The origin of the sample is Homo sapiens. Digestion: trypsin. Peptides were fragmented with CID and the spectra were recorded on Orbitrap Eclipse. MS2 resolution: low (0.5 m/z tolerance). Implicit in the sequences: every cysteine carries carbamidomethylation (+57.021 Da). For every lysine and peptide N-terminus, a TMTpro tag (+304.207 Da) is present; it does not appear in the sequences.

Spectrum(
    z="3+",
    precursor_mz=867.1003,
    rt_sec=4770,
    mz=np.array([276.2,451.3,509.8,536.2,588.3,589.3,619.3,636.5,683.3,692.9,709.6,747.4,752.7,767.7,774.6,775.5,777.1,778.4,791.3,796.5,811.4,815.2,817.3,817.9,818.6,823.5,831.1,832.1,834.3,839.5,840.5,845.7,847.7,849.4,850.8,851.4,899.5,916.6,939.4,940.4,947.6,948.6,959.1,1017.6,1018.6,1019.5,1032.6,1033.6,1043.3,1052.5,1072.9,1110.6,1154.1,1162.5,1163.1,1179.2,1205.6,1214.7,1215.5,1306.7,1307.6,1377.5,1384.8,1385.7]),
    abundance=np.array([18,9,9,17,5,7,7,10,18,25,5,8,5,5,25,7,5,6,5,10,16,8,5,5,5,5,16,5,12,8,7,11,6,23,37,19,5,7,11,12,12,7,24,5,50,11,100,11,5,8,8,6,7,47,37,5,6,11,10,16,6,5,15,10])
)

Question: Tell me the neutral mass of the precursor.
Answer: That works out to 2598.279 Da: (m/z − 1.00728) × 3.

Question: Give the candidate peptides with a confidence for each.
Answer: {"SQVQAEAPVGIYLQQM(+15.99)PYPC": "99%"}

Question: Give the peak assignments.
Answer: 1032.6: b16++, 1018.6: b7, 1162.5: b18++, 774.6: b12++, 692.9: b11++, 959.1: b15++, 683.3: y5, 276.2: y2, 536.2: y4, 831.1: b13++, 811.4: y6, 1384.8: b11, 947.6: b6, 1019.5: b7 isotope, 939.4: y7, 1214.7: b9, 1215.5: y9, 636.5: b10++, 509.8: b7++, 747.4: b4, 1052.5: y8, 619.3: b3, 948.6: b6 isotope, 818.6: b5, 817.9: y14-H2O++

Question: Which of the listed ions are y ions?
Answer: y2, y4, y5, y6, y7, y8 and y9.

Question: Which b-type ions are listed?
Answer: b3, b4, b5, b6, b7, b9, b10, b11, b12, b13, b15, b16 and b18.

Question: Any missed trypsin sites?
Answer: There are none.

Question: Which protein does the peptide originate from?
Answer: Retinal-specific phospholipid-transporting ATPase ABCA4 (ABCA4, P78363), residues 622 to 641.